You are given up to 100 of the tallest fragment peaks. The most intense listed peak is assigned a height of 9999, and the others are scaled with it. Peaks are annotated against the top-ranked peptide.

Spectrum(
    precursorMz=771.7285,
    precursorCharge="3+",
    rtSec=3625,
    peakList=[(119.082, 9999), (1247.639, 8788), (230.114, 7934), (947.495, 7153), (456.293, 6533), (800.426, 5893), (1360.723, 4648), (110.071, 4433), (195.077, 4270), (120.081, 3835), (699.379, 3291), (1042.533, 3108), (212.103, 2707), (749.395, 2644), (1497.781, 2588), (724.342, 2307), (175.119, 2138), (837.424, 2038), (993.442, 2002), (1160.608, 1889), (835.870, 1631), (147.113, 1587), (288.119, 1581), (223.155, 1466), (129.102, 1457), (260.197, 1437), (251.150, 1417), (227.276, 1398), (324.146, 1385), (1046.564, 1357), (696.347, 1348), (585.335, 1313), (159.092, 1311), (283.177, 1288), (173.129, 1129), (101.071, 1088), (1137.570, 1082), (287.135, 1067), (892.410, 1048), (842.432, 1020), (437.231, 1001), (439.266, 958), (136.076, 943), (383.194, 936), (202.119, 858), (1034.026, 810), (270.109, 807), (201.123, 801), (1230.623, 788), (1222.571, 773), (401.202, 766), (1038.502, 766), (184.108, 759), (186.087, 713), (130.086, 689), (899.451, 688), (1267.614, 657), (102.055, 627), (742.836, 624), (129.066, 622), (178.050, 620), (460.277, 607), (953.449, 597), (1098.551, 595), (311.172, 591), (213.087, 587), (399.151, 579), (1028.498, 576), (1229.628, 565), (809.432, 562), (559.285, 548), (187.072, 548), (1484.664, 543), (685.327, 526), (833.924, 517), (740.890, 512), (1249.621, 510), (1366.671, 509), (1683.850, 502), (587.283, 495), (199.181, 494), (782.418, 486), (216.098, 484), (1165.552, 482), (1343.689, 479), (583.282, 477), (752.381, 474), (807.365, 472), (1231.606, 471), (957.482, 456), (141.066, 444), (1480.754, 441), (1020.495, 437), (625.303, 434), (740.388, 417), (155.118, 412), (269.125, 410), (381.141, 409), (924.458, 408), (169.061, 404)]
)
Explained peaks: {"175.119": "y1 +R", "456.293": "y4 +PAL", "585.335": "y5 +E", "699.379": "y6 +N", "800.426": "y7 +T", "947.495": "y8 +F", "1046.564": "y9 +V", "1160.608": "y10 +N", "1247.639": "y11 +S", "1360.723": "y12 +I", "1497.781": "y13 +H", "749.395": "y13²⁺", "1683.850": "y14 +W", "842.432": "y14²⁺", "1042.533": "y18²⁺", "230.114": "b2 +TQ", "287.135": "b3 +G", "953.449": "b8", "1267.614": "b11 +ISN", "1366.671": "b12 +V", "439.266": "y4-NH3", "782.418": "y7-H2O", "1229.628": "y11-H2O", "1230.623": "y11-NH3", "1343.689": "y12-NH3", "1480.754": "y13-NH3", "740.388": "y13-H2O²⁺", "833.924": "y14-NH3²⁺", "1034.026": "y18-NH3²⁺", "212.103": "b2-H2O", "213.087": "b2-NH3", "269.125": "b3-H2O", "270.109": "b3-NH3", "399.151": "b4-NH3", "625.303": "b11-H2O²⁺", "202.119": "a2", "169.061": "internal GE-H2O", "173.129": "internal IS-CO", "186.087": "internal QG", "187.072": "internal GE", "201.123": "internal IS", "216.098": "internal TN", "223.155": "internal HI-CO", "251.150": "internal HI", "288.119": "internal GET", "324.146": "internal WH", "401.202": "internal GETL", "437.231": "internal LWH", "101.071": "imm. Q", "102.055": "imm. E", "110.071": "imm. H", "120.081": "imm. F", "159.092": "imm. W", "740.890": "y13-H2O²⁺+i"}
Peptide call: TQGETLWHISNVFTNEPALR
Assignment confidence: near certain
Other possibilities: none
Mods: none
Elemental formula: C103H157N29O32
Calculated monoisotopic mass: 2312.1549 Da
Matched intensity: 66%
Bonds covered: 14 of 19
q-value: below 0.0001

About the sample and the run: The peptides result from digestion with trypsin. Fragmentation mode: HCD.